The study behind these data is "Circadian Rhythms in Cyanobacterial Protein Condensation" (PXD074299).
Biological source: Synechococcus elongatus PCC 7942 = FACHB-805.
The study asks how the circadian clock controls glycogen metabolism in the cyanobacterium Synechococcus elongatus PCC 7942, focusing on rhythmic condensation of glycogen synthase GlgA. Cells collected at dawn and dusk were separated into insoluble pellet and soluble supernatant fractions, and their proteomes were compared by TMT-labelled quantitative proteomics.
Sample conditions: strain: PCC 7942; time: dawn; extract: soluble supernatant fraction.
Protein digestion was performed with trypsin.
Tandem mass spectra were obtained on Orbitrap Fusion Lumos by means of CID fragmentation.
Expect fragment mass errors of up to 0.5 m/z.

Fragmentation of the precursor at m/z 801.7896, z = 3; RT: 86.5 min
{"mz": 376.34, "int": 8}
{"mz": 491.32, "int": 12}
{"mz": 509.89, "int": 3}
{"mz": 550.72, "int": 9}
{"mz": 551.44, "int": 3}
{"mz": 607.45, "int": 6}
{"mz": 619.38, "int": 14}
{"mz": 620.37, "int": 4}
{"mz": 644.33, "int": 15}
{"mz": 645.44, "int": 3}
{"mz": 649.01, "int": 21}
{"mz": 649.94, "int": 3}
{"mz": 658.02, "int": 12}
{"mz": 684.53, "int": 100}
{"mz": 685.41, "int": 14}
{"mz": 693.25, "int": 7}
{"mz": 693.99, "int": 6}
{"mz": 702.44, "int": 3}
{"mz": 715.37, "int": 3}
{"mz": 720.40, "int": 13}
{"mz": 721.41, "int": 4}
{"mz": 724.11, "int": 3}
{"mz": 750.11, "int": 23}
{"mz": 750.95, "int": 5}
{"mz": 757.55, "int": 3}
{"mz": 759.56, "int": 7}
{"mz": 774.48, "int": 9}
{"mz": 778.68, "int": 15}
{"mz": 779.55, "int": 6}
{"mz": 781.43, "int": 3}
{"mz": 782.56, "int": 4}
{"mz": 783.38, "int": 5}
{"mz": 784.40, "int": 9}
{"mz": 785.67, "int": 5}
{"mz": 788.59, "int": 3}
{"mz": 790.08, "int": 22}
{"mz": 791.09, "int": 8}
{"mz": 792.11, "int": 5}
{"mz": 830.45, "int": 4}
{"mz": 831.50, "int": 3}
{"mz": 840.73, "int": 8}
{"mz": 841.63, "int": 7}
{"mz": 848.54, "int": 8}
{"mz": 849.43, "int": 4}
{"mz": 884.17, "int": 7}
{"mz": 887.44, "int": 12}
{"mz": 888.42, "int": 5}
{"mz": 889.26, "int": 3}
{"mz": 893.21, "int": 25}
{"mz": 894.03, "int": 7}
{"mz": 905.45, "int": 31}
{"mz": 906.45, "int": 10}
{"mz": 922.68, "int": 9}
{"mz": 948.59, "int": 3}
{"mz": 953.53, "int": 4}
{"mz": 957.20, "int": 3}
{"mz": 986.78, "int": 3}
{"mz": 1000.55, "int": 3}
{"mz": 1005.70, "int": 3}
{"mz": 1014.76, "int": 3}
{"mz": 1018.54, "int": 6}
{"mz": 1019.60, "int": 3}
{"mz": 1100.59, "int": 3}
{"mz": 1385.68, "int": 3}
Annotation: 684.53 b11-H2O 2+; 905.45 y6; 893.21 b15 2+; 750.11 b12 2+; 649.01 b10-H2O 2+; 644.33 b4; 778.68 b13 2+; 619.38 y3; 720.40 y4; 491.32 y2; 658.02 b10 2+; 887.44 y6-H2O; 906.45 y6 iso1; 848.54 y5; 376.34 y1; 607.45 b9 2+; 1018.54 y7; 888.42 y6-H2O iso1; 721.41 y4 iso1; 849.43 y5 iso1; 620.37 y3 iso1; 782.56 y12 2+; 830.45 y5-H2O; 953.53 b7; 1000.55 y7-H2O; 1019.60 y7 iso1; 1014.76 b17 2+; 1385.68 b11; 957.20 b16 2+; 645.44 b4 iso1; 702.44 y4-H2O; 1100.59 b8
Assignment: [TMT6plex]-TAEIPVLM[Oxidation]LTALGQTQDK[TMT6plex]
Est. probability: 0.99
Mass error: -1.1 ppm | Bonds covered: 13 of 17 | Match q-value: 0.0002 | Protein: DNA-binding dual master transcriptional regulator RpaA (rpaA, Q31S42) | Residues: 74-91 | Precursor neutral mass: 2402.347 Da